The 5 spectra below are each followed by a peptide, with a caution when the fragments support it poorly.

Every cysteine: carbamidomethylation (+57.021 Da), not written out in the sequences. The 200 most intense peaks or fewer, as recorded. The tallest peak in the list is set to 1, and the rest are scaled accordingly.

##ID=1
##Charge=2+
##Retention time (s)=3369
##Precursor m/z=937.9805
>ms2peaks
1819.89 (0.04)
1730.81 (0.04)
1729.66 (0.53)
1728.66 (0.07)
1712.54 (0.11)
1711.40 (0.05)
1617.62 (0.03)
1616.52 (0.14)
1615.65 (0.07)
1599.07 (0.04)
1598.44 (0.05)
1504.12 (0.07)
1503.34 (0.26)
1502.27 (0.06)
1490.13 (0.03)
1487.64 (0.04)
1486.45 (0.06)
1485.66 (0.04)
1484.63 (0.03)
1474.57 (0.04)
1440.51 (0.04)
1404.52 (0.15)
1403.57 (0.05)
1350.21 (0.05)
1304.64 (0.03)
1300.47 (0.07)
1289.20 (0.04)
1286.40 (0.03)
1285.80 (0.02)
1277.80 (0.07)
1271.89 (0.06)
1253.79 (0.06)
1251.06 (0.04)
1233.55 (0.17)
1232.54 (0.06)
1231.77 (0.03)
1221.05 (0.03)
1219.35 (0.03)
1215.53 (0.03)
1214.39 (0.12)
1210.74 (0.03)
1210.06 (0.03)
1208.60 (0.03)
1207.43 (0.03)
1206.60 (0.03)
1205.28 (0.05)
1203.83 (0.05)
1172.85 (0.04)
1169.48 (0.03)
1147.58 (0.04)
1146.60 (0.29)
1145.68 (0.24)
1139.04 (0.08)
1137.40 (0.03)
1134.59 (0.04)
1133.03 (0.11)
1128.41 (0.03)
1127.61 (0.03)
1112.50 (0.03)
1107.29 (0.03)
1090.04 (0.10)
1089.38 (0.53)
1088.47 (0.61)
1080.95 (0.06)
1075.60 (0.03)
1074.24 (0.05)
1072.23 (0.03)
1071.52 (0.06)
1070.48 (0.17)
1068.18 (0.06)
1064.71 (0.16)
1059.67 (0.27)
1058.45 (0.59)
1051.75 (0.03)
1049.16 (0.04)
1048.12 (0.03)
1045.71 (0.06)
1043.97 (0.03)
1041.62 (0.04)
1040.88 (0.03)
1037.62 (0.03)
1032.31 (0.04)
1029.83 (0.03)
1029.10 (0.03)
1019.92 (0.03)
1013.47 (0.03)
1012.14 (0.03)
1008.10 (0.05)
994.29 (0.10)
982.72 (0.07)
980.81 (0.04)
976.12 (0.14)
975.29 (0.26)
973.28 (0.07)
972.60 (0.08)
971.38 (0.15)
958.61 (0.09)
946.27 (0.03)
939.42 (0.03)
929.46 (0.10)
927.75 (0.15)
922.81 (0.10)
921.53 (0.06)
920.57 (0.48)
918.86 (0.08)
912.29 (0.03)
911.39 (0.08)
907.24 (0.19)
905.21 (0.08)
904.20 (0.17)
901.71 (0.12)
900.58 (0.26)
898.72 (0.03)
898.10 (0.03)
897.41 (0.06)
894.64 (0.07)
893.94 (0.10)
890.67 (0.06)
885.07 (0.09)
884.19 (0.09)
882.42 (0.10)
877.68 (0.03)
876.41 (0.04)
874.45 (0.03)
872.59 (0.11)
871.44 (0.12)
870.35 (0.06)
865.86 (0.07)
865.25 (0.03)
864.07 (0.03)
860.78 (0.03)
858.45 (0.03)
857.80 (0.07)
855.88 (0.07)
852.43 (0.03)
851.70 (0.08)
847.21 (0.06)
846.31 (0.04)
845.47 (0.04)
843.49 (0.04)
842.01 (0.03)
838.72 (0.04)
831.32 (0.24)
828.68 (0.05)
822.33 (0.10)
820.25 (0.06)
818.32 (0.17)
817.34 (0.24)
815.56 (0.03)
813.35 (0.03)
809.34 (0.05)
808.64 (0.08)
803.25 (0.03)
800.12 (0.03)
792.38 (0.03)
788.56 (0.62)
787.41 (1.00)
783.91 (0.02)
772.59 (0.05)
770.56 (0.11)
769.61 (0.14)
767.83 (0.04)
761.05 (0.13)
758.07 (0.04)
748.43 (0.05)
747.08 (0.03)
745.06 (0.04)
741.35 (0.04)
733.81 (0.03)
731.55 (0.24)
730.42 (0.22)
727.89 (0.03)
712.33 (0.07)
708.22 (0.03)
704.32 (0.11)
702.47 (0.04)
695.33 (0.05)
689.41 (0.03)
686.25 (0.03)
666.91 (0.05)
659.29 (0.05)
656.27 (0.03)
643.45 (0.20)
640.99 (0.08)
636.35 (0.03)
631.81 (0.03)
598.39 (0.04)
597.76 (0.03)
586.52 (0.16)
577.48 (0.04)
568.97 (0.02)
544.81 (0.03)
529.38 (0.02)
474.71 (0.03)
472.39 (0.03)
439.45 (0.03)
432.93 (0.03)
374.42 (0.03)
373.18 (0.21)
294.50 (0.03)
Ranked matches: unidentified

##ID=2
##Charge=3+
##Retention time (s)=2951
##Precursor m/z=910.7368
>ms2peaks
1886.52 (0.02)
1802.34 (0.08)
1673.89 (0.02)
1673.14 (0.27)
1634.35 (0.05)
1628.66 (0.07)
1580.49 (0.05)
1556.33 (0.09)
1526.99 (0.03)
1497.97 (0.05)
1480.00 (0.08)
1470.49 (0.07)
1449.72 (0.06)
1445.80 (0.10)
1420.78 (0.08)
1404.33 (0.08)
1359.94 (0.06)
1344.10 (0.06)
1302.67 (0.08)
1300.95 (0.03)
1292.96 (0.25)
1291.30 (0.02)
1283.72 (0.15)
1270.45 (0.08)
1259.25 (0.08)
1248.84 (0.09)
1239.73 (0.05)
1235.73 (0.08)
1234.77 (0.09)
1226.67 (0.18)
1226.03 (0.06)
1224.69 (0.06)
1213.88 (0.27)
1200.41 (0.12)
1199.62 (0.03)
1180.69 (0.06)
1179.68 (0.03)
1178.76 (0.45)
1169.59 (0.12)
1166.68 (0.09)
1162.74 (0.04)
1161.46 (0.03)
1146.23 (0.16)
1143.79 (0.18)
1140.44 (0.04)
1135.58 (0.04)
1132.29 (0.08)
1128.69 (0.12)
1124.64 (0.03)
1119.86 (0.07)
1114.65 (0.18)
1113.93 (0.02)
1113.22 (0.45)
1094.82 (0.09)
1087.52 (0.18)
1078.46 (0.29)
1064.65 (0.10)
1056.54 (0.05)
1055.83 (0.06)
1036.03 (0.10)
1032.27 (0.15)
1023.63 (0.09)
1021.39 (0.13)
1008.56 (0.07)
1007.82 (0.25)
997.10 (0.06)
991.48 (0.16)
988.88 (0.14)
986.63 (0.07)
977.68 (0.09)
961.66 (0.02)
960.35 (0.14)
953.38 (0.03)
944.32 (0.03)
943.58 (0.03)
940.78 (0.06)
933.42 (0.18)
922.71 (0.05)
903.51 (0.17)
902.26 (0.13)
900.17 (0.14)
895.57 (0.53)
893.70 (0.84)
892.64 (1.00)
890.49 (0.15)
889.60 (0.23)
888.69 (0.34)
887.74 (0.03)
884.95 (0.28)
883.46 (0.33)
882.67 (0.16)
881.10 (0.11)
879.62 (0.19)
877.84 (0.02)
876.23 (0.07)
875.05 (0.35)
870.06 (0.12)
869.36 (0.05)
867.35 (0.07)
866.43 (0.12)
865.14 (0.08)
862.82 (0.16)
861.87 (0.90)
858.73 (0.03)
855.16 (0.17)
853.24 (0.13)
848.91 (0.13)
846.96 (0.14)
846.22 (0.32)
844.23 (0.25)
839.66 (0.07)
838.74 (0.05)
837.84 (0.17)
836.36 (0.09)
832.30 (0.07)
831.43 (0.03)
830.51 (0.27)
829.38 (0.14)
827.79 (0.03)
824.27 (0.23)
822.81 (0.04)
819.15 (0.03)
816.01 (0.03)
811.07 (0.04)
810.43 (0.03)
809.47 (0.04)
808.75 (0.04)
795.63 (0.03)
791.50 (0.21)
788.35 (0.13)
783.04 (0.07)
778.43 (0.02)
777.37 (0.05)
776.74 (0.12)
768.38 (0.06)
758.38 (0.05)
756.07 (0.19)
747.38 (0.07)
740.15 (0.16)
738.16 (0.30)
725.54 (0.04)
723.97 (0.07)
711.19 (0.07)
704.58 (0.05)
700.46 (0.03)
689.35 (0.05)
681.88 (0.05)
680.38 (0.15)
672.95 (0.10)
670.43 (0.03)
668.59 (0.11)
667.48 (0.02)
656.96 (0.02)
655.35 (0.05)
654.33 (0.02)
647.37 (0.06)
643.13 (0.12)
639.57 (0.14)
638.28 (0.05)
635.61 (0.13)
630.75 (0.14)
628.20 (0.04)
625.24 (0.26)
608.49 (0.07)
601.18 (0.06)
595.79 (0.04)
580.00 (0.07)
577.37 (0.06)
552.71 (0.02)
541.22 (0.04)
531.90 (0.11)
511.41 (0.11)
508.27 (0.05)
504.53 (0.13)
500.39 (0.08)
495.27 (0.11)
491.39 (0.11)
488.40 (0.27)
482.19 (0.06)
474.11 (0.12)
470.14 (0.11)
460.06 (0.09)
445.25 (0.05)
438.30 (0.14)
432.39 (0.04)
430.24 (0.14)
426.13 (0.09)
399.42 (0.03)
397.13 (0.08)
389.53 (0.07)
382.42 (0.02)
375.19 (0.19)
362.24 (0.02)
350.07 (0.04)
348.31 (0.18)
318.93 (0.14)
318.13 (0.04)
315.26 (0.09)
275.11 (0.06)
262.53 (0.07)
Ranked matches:
1. DQIM[+15.9949]YAGNVGTADNWGCNMQIIDK (prob. 0.80)
2. anything else (prob. 0.20)
Ion assignments: 375.19 = y3, 488.40 = y4, 1021.39 = y8, 511.41 = y8²⁺, 1078.46 = y9, 783.04 = y13²⁺, 861.87 = y15²⁺, 997.10 = y18²⁺, 738.16 = b6, 1008.56 = b9, 1166.68 = b11, 1178.76 = b21²⁺, 1292.96 = b23²⁺, 777.37 = b7-H2O, 991.48 = b9-NH3, 846.22 = b16-H2O²⁺, 1113.22 = b20-H2O²⁺, 1169.59 = b21-H2O²⁺, 1283.72 = b23-H2O²⁺

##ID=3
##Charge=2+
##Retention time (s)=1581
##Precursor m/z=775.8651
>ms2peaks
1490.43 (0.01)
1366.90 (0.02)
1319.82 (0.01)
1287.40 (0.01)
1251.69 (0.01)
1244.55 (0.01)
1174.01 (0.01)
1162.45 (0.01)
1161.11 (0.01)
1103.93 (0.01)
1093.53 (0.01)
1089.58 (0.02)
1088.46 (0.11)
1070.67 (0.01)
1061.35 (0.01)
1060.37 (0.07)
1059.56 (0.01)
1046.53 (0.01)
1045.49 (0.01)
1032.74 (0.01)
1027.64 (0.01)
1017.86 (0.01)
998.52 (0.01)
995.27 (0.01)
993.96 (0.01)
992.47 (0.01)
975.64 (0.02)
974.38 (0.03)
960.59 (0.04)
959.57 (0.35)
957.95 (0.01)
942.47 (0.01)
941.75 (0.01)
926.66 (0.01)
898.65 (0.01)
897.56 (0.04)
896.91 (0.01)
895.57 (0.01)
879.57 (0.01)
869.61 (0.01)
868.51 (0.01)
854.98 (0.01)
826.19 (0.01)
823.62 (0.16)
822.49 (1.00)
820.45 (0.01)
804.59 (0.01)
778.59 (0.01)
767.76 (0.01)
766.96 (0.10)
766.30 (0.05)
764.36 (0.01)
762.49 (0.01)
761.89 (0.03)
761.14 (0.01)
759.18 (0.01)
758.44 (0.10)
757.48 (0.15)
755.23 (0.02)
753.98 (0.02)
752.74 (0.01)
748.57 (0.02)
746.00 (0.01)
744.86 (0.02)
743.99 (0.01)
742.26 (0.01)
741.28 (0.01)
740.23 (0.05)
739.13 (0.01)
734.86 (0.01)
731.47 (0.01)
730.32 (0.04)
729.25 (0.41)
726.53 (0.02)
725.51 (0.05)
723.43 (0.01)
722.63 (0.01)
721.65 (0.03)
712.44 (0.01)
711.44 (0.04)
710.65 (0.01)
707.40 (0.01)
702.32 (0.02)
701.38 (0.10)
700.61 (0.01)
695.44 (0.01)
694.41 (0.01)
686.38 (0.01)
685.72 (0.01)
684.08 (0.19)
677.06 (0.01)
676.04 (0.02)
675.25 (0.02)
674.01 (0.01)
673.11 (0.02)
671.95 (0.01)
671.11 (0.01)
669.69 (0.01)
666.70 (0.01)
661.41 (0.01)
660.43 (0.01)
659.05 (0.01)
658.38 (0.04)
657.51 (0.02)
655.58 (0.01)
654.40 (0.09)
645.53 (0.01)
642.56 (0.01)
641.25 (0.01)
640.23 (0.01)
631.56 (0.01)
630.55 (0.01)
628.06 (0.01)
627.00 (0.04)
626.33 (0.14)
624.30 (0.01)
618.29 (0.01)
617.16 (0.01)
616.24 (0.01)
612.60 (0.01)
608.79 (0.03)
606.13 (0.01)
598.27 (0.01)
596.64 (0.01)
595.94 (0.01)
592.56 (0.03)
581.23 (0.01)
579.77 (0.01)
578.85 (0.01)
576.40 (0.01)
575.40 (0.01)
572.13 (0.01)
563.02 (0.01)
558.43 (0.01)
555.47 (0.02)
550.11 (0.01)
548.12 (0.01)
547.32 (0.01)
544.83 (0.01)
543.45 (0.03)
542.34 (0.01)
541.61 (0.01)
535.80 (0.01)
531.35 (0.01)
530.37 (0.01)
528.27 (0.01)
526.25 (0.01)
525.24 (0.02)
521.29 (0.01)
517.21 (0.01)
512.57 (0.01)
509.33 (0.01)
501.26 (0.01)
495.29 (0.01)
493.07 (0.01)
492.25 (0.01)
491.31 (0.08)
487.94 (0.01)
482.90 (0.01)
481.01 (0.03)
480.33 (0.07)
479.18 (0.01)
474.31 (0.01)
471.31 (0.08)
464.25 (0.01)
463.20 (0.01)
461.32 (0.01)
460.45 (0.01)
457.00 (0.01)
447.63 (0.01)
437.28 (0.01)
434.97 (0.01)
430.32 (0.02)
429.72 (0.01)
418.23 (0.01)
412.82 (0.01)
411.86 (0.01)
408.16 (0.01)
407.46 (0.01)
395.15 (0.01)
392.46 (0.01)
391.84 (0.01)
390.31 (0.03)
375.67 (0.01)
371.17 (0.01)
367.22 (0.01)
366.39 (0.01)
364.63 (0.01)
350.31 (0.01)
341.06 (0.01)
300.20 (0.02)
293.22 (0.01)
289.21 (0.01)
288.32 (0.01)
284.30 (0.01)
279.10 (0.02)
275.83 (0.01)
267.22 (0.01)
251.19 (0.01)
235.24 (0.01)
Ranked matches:
1. ALDYQ[+0.9840]HPAYTTGGR (prob. 0.99)
Mods: deamidation on Q5
Chemical formula: C68H99N19O23
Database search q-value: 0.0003
Ion assignments: 390.31 = y4, 491.31 = y5, 654.40 = y6, 725.51 = y7, 822.49 = y8, 959.57 = y9, 480.33 = y9²⁺, 1088.46 = y10, 626.33 = y11²⁺, 1366.90 = y12, 684.08 = y12²⁺, 592.56 = b5, 729.25 = b6, 897.56 = b8, 1060.37 = b9, 471.31 = y9-H2O²⁺, 711.44 = b6-H2O, 701.38 = a6, 766.96 = parent-H2O²⁺, 492.25 = y5+i, 655.58 = y6+i, 712.44 = b6-H2O+i, 726.53 = y7+i, 730.32 = b6+i, 823.62 = y8+i, 898.65 = b8+i, 960.59 = y9+i, 1061.35 = b9+i, 1089.58 = y10+i

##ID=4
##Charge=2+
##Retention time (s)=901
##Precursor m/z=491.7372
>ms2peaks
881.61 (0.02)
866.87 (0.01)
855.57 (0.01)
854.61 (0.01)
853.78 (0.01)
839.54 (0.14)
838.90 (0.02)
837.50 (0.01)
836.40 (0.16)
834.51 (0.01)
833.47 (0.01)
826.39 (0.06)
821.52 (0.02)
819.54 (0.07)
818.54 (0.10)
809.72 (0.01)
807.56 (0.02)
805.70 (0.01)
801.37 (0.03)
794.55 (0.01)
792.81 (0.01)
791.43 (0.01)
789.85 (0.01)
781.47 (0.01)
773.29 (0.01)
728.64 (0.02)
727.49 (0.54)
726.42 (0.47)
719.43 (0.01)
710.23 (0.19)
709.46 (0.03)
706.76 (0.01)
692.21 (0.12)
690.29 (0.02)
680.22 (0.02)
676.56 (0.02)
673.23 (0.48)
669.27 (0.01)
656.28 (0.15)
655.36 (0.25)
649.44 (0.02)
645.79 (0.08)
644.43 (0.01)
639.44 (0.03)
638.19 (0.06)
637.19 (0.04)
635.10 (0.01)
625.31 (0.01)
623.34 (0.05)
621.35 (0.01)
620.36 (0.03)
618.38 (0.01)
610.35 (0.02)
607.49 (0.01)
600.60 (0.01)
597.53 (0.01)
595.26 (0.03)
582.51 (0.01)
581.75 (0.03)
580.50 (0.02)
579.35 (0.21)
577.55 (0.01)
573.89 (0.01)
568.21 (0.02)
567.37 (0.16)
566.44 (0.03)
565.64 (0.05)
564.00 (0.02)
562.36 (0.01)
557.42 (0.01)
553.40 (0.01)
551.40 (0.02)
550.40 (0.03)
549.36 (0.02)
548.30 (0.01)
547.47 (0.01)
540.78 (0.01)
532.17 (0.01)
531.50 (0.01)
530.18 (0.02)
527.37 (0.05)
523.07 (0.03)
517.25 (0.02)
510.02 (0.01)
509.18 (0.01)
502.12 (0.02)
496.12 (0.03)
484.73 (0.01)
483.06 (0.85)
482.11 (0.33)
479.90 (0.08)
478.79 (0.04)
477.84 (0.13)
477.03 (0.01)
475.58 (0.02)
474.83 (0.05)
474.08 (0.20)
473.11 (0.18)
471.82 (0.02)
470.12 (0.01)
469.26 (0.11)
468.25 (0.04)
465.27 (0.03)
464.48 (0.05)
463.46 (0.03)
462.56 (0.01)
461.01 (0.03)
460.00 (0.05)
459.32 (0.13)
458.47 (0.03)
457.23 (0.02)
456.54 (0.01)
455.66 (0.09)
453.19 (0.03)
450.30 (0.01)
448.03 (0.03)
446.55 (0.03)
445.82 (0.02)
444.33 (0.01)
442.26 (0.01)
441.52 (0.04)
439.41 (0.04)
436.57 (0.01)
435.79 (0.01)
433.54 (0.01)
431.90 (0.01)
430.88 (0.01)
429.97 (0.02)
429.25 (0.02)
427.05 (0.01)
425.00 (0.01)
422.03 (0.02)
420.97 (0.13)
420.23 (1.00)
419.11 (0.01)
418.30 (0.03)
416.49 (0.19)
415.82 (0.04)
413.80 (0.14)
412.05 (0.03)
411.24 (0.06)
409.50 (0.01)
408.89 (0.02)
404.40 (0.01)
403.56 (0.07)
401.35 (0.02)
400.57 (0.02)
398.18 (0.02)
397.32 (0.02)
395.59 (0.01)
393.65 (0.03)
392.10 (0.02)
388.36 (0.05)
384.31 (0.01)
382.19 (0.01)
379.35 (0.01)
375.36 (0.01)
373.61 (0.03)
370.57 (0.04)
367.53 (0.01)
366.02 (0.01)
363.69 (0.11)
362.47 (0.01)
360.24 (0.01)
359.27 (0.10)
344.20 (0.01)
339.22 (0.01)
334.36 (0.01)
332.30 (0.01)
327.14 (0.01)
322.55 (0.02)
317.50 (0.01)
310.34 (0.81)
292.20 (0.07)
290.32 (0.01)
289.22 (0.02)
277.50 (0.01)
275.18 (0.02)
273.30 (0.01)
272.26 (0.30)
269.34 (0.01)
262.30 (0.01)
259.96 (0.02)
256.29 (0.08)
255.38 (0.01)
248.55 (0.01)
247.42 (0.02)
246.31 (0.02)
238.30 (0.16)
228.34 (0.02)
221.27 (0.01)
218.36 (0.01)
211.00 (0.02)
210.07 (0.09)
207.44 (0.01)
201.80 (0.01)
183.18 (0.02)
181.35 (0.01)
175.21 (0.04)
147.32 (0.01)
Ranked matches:
1. [+27.9949]-KVCQEYK (prob. 0.90)
Mods: formylation on the N-terminus
Chemical formula: C42H67N11O14S
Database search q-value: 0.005
Ion assignments: 310.34 = y2, 439.41 = y3, 567.37 = y4, 727.49 = y5, 826.39 = y6, 413.80 = y6²⁺, 256.29 = b2, 416.49 = b3, 673.23 = b5, 836.40 = b6, 550.40 = y4-NH3, 709.46 = y5-H2O, 238.30 = b2-H2O, 527.37 = b4-NH3, 655.36 = b5-H2O, 818.54 = b6-H2O, 228.34 = a2, 388.36 = a3, 483.06 = parent-H2O²⁺, 568.21 = y4+i, 728.64 = y5+i, 837.50 = b6+i

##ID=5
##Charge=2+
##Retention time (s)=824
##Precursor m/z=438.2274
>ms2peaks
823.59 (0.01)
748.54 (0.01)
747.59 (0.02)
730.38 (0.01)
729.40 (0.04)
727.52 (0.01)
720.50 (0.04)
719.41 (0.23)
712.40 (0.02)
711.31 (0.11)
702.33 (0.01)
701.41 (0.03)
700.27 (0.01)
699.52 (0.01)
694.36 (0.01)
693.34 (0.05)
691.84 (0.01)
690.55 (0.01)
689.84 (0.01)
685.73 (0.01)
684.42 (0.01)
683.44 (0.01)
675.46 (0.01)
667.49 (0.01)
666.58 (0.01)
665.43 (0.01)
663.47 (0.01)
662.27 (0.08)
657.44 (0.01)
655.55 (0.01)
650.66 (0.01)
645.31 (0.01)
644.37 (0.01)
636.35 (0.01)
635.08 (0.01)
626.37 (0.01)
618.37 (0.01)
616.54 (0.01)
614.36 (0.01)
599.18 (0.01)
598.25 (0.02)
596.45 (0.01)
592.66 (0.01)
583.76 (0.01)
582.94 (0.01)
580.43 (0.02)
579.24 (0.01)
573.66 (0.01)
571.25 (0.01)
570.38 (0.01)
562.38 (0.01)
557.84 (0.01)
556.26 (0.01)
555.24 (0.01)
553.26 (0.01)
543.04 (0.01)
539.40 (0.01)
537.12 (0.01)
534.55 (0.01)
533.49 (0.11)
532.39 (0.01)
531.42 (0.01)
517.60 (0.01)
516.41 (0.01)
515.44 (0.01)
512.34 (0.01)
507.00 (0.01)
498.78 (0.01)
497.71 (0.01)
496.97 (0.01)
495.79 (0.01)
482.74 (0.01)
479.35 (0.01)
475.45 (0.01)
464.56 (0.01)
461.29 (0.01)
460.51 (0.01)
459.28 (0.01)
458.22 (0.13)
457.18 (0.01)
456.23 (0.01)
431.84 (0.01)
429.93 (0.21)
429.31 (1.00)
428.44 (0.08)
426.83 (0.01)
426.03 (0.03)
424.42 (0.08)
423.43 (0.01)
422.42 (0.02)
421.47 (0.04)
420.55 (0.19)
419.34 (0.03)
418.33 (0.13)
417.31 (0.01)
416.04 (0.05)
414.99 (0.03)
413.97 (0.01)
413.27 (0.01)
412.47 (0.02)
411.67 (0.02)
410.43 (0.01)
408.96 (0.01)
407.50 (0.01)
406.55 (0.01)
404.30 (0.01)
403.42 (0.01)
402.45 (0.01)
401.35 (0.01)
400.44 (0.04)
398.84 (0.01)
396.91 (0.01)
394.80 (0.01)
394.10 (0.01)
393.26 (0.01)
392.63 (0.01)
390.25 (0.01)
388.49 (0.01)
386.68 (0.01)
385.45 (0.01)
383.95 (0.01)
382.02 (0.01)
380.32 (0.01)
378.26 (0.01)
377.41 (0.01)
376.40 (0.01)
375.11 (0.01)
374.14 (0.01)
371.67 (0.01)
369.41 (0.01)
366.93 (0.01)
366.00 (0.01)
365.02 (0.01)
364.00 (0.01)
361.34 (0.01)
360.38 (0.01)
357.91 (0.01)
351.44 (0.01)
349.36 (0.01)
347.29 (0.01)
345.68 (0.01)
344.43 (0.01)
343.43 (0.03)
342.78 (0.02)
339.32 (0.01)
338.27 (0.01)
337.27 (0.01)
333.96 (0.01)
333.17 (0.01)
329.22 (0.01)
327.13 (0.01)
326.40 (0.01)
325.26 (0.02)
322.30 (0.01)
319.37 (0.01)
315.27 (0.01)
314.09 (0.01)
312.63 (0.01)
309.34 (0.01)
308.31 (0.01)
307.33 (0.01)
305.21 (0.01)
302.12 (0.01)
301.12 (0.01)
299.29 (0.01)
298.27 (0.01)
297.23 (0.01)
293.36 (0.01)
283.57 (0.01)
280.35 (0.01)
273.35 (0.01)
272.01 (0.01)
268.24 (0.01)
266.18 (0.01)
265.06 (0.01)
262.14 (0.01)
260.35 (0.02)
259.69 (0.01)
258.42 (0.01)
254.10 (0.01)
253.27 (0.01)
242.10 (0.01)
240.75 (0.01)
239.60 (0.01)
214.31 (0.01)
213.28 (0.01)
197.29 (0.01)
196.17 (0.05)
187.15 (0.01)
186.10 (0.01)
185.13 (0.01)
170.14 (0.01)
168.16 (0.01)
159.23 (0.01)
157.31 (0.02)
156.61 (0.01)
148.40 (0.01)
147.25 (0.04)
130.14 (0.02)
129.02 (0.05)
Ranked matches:
1. [+27.9949]-KGEDGTIK (prob. 0.90)
Mods: formylation on the N-terminus
Chemical formula: C36H62N10O15
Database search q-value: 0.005
Ion assignments: 147.25 = y1, 418.33 = y4, 533.49 = y5, 662.27 = y6, 719.41 = y7, 458.22 = b4, 729.40 = b7, 400.44 = y4-H2O, 196.17 = b2-H2O, 325.26 = b3-H2O, 598.25 = b6-H2O, 711.31 = b7-H2O, 429.31 = parent-H2O²⁺, 401.35 = y4-H2O+i, 419.34 = y4+i, 459.28 = b4+i, 534.55 = y5+i, 599.18 = b6-H2O+i, 663.47 = y6+i, 720.50 = y7+i, 730.38 = b7+i

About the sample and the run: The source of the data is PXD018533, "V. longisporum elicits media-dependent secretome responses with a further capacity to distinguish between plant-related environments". The sample was obtained from Verticillium longisporum. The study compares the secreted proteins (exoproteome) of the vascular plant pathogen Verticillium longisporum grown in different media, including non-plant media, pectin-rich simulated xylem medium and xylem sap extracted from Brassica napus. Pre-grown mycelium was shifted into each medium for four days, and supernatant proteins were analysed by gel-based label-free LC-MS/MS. Proteolytic enzyme: trypsin. Recorded with CID fragmentation (instrument: LTQ Orbitrap Velos). Fragment tolerance: 0.5 m/z.